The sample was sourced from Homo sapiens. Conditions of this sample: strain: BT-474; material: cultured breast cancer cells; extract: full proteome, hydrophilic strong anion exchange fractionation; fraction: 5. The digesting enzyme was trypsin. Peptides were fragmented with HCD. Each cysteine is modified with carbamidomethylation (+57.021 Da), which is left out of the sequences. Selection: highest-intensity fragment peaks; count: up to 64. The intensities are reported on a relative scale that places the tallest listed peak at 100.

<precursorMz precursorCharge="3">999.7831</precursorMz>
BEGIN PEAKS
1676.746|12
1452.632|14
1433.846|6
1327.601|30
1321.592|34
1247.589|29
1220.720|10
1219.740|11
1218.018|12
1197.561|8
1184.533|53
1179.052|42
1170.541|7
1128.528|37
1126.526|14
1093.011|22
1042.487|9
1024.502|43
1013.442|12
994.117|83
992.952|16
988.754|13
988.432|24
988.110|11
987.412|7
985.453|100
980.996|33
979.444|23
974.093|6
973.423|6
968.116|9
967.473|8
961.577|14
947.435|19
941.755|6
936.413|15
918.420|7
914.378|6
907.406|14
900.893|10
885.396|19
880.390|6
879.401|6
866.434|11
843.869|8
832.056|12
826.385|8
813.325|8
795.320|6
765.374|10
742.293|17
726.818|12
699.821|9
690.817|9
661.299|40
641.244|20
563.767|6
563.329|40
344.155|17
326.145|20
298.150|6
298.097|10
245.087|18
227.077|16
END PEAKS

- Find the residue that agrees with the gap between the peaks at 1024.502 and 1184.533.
  That is a gap of 160.031, so it matches cysteine (C) with carbamidomethylation (residue mass 160.031).

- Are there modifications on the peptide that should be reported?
  Yes, the following: carbamylation on the N-terminus.

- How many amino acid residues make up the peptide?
  Number of residues: 26.

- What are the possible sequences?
  1. [+43.0058]-NSVCHTATVIANSFMHCGTTSDQFLR (prob. 99%)

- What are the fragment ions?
  a9 at 985.45; y10 at 1184.53; y9 at 1024.50; y21^2 at 1179.05; y11^2 at 661.30; y4 at 563.33; y20^2 at 1128.53; y11 at 1321.59; y23^2 at 1327.60; y22^2 at 1247.59; y19^2 at 1093.01; b3-H2O at 326.15; b5 at 641.24; y25^3 at 947.44; y23^3 at 885.40; b2 at 245.09; b6 at 742.29; b3 at 344.16; b2-H2O at 227.08; y17^2 at 992.95; y16^2 at 936.41; y12 at 1452.63; b16^2 at 907.41; b10 at 1126.53; y12^2 at 726.82; b9 at 1013.44; b22^2 at 1218.02; b15 at 1676.75; y7 at 866.43; y15^2 at 900.89; int(CH) at 298.10; b13^2 at 699.82; y18^2 at 1042.49; b13-H2O^2 at 690.82; b11 at 1197.56; y14^2 at 843.87; b7 at 813.33; y8 at 967.47; y21-NH3^2 at 1170.54; y24^3 at 918.42; b10^2 at 563.77; b7-H2O at 795.32; b8 at 914.38